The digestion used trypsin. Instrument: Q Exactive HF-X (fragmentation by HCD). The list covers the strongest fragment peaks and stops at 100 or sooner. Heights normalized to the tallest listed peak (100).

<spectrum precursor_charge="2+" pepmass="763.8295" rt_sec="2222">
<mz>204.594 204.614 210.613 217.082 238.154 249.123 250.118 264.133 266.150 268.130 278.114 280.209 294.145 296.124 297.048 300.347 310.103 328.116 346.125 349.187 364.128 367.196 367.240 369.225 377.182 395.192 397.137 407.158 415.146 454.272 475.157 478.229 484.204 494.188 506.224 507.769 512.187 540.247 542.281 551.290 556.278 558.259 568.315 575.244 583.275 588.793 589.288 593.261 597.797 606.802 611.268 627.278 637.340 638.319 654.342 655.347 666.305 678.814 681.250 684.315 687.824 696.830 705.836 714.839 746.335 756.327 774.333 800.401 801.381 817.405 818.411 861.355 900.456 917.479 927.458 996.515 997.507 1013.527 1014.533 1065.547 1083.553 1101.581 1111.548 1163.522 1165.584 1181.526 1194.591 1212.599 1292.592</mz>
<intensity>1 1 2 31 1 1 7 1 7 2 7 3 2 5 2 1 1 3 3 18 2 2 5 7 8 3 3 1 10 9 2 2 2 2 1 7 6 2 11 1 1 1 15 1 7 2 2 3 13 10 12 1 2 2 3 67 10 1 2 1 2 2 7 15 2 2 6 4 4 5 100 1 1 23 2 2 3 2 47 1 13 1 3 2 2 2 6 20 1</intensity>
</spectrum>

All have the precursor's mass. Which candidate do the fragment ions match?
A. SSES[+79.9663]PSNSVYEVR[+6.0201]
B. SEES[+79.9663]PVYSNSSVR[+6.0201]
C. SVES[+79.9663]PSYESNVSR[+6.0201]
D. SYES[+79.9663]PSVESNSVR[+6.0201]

The answer is B, SEES[+79.9663]PVYSNSSVR[+6.0201]. Matched b and y ions per candidate: 1 for A, 12 for B, 3 for C and 4 for D.

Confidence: 0.99
Labelled peaks:
217.082,b2
280.209,y2
297.048,int. ES[+79.9663]
328.116,b3-18
346.125,b3
364.128,int. S[+79.9663]PV
367.240,y3
415.146,b4-98
454.272,y4
507.769,y9^2+
542.281,y10-98^2+
551.290,y5-17
568.315,y5
606.802,y11-98^2+
611.268,b6-98
637.340,y6-18
638.319,y6-17
655.347,y6
714.839,prec-98^2+
774.333,b7-98
800.401,y7-18
801.381,y7-17
818.411,y7
900.456,y8-17
917.479,y8
996.515,y9-18
997.507,y9-17
1014.533,y9
1083.553,y10-98
1163.522,y10-18
1181.526,y10
1212.599,y11-98